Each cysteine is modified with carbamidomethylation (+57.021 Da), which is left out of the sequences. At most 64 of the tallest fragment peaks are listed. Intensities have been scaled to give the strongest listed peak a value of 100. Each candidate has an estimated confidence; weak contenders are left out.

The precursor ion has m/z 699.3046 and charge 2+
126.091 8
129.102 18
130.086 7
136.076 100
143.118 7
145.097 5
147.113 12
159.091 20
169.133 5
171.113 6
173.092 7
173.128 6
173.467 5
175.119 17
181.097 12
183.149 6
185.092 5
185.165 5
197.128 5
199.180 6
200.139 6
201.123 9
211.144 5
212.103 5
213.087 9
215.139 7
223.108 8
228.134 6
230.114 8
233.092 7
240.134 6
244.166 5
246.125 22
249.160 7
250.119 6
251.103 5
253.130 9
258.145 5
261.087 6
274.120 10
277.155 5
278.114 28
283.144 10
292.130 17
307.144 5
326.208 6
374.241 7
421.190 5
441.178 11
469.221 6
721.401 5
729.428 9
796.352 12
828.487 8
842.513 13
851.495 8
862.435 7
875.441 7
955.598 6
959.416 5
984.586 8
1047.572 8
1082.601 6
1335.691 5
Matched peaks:
imm. Y	136.076
y1-H2O	129.102
b2	292.130
y1	147.113
y6	796.352
b2-H2O	274.120
y1-NH3	130.086
y7	959.416
b3-H2O	421.190
y2	307.144
Top hit: YQFYPNMFCK, near certain
Modified residues: only the fixed ones | Molecular formula: C66H88N14O16S2 | Mass error: +0.2 ppm | Matched intensity: 31% | Bond coverage: 5 of 9 | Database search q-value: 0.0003 | Precursor neutral mass: 1396.595 Da | Stretches of unproven order: Y1-Q2, P5-F8
Probably co-isolated: YNYLINQLNIK [z=2] - b2 278.114, y3 374.241, b3 441.178, y6 729.428, y7 842.513, y8 955.598

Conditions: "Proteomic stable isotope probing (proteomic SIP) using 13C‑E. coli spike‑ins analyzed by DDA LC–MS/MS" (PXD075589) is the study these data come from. Digestion enzyme: trypsin. Run on Orbitrap Fusion, fragmented with HCD.